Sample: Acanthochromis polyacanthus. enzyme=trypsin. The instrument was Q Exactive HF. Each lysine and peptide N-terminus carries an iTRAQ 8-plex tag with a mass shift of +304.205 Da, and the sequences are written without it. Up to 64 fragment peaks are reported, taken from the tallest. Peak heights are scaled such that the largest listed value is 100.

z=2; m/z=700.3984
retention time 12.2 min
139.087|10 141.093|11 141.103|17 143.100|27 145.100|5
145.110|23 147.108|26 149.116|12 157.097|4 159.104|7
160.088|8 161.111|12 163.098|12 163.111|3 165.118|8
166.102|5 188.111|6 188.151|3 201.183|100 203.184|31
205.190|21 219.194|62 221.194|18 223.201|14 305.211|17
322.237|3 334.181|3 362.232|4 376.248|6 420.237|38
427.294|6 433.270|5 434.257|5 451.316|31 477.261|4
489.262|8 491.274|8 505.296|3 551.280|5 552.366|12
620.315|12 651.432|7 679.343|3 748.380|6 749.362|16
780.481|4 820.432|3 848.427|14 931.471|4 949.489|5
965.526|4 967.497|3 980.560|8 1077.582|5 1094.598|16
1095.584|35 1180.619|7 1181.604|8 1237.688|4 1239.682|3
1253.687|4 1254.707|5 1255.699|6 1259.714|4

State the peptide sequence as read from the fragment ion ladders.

Precursor: m/z 700.3984; charge: 2+; neutral mass: 1398.782 Da.

We read the y series from the C-terminus, starting from water plus a proton (19.018):
y1 451.316: +432.298 = K(+304.21)
y2 552.366: +101.050 = T
y3 651.432: +99.066 = V
y4 780.481: +129.049 = E
y6 980.560: +200.079 = a gap that may be A + E, or C + P (this step gives no order)
Spacing between the final y ion and MH+: 419.23 = D with the terminal +304.21

b series (read from the N-terminus; start 1.007, a proton):
b1 420.237: +419.230 = D with the terminal +304.21
b2 491.274: +71.037 = A
b3 620.315: +129.041 = E
b4 749.362: +129.047 = E
b5 848.427: +99.065 = V
b6 949.489: +101.062 = T
What remains between the final b ion and the whole peptide (MH+, less water)? 432.29 = K(+304.21)

DAEEVTK is the matched peptide, and its calculated mass is 1398.782 Da.

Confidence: 99%
Annotation: 305.211 = tag ion, 420.237 = b1, 451.316 = y1, 491.274 = b2, 552.366 = y2, 620.315 = b3, 651.432 = y3, 749.362 = b4, 780.481 = y4, 820.432 = a5, 848.427 = b5, 931.471 = b6-18, 949.489 = b6, 980.560 = y6